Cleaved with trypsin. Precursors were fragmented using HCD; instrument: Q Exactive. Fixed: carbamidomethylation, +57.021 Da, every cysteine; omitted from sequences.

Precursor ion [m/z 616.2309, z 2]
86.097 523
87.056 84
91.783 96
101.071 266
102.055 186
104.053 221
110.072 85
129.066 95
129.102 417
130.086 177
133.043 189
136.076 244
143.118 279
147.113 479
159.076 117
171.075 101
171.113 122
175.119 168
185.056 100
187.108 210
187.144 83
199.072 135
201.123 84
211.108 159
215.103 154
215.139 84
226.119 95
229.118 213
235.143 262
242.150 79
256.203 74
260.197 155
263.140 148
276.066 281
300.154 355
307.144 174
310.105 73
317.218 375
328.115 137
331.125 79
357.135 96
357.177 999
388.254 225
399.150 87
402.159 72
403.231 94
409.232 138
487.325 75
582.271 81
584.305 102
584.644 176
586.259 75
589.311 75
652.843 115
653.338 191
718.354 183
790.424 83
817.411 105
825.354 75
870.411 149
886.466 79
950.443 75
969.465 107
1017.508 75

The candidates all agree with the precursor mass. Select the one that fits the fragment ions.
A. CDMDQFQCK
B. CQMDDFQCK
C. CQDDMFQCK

The answer is A, CDMDQFQCK.

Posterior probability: 99%
Ions assigned:
- y1, 147.11
- y1-18, 129.10
- b2, 276.07
- imm(Q), 101.07
- imm(M), 104.05
- a1, 133.04
- y1-17, 130.09
- y2, 307.14
- y4, 582.27
- y6, 825.35